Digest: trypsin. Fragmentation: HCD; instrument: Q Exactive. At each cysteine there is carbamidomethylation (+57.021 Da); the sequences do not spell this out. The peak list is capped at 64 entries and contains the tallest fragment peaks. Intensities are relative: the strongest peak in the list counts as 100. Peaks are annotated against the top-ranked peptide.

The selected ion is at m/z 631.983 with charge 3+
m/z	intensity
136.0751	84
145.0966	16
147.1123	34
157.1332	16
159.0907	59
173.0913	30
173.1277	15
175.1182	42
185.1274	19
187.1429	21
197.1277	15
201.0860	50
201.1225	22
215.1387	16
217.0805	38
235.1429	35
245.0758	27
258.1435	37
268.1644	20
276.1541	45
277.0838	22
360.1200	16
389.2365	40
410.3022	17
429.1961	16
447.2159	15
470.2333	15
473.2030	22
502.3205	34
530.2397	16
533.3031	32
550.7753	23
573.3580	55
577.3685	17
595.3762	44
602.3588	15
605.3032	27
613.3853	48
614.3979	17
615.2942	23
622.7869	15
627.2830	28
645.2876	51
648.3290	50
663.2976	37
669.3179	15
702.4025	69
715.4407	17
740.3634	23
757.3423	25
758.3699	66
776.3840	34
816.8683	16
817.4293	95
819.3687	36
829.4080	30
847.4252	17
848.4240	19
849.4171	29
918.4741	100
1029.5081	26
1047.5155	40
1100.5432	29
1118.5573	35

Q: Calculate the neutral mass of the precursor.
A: 1892.927 Da, found by subtracting 1.00728 from the m/z and multiplying the difference by 3.

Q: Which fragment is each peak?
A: y1 +K = 147.11, y2 +E = 276.15, y3 +I = 389.24, y4 +L = 502.32, y5 +A = 573.36, y6 +E = 702.40, y7 +D = 817.43, y8 +T = 918.47, y9 +E = 1047.52, y10 +A = 1118.56, b2 +AT = 173.09, b6 = 663.30, b7 +I = 776.38, b8 +A = 847.43, y2-H2O = 258.14, y9-H2O = 1029.51, y10-H2O = 1100.54, y10-H2O²⁺ = 550.78, b3-H2O = 268.16, b6-H2O = 645.29, b7-H2O = 758.37, b8-H2O = 829.41, a2 = 145.10, IA-CO internal = 157.13, IA internal = 185.13, TL-CO internal = 187.14, TL-H2O internal = 197.13, AE internal = 201.09, TL internal = 215.14, TD internal = 217.08, DE internal = 245.08, M(+15.99)E internal = 277.08, DEAL internal = 429.20, b8 13C = 848.42

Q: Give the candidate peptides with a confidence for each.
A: ATLM(+15.99)ETIAETDEALIEK 0.99

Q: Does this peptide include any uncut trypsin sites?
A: Missed cleavages: none.

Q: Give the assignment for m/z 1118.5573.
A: mz=1118.5573; ion=y10; description=the last 10 residues (AETDEALIEK), charge 1+